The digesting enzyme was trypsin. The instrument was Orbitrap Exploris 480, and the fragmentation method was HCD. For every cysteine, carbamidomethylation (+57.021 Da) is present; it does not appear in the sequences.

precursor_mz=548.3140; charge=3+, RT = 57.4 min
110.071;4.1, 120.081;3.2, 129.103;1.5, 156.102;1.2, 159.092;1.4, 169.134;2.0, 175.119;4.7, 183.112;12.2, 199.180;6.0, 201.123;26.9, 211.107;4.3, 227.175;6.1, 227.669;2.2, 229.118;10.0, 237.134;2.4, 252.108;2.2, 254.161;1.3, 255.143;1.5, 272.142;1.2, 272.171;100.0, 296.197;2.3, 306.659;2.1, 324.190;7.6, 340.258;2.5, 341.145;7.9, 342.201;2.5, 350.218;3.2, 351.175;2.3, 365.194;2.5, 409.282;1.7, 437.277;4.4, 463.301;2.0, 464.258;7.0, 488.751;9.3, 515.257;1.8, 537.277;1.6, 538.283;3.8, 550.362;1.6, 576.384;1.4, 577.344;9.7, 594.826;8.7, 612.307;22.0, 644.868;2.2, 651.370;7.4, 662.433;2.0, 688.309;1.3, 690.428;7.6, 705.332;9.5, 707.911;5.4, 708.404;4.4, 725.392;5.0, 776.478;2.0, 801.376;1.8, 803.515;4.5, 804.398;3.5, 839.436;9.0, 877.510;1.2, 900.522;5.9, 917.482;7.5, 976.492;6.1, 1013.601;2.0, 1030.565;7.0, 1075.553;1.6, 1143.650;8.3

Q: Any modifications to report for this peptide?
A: Negative.

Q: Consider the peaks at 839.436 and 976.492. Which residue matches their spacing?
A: Delta = 137.056; match: histidine (H) (residue mass 137.059).

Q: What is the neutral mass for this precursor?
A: That works out to 1641.920 Da: (m/z − 1.00728) × 3.

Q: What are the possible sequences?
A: EVLLLVHNLPQDPR
Confidence: very high
Next best: nothing close

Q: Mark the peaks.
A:
imm H: 110.071
y1: 175.119
LL-CO internal: 199.180
a2: 201.123
b2-H2O: 211.107
LL internal: 227.175
b2: 229.118
VH internal: 237.134
HN internal: 252.108
y2-H2O: 254.161
y2-NH3: 255.143
y2: 272.171
y5²⁺: 306.659
b3-H2O: 324.190
LLL internal: 340.258
PQD internal: 341.145
b3: 342.201
LVH internal: 350.218
VHN internal: 351.175
HNL internal: 365.194
b4-H2O: 437.277
LLVH internal: 463.301
LVHN internal: 464.258
y8²⁺: 488.751
y4: 515.257
y9²⁺: 538.283
b5-H2O: 550.362
y10²⁺: 594.826
y5: 612.307
y11²⁺: 651.370
y12²⁺: 707.911
y6: 725.392
y7: 839.436
b8-H2O: 900.522
y8: 976.492
b9-H2O: 1013.601
y9: 1075.553

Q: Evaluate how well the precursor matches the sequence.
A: The deviation from the calculated m/z of 548.3140 is 0.0 ppm.

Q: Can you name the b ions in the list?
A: b2 and b3.